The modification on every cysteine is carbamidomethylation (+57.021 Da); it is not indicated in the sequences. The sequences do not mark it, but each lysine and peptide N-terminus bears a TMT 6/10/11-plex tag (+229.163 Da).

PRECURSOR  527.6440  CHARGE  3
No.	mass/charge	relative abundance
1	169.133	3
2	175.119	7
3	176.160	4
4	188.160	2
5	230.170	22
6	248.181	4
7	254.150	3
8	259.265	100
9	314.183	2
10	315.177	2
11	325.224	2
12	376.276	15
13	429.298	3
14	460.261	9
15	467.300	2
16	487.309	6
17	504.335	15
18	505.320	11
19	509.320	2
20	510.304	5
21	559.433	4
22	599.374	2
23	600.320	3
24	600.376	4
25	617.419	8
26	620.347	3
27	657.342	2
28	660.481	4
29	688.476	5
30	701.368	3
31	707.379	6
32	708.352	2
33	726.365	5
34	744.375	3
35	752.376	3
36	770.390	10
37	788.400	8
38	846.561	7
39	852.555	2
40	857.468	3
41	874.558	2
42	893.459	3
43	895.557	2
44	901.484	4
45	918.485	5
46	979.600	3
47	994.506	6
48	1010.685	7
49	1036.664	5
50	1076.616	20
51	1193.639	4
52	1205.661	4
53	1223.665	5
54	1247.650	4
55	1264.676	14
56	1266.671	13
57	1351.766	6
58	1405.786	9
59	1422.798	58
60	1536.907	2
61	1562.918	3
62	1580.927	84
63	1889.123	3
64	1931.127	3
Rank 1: KTWSDEK, probability 99%
Chemical formula: C63[13C]12H120N13[15N]3O20; Bond coverage: 6 of 6; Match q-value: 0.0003; Protein: Spore coat protein S (cotS, P46914); Position in protein: 309-315; Organism: Bacillus subtilis
Assignments: y1+ +K (376.276), y2+ +E (505.320), y3+ +D (620.347), y4+ +S (707.379), y5+ +W (893.459), y6+ +T (994.506), b2+ +KT (688.476), b3+ +W (874.558), b5+ +SD (1076.616), b6+ +E (1205.661), y2-H2O+ (487.309), a1+ (559.433), a2+ (660.481), a3+ (846.561), precursor+ (1580.927), intact tag (230.170)

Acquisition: Sample species: Bacillus subtilis PY79. The sample: strain: PY79; material: mature spores; extract: high pH reversed-phase peptide fraction; fraction: 5. The protease used was trypsin. Acquisition was done on Orbitrap Fusion.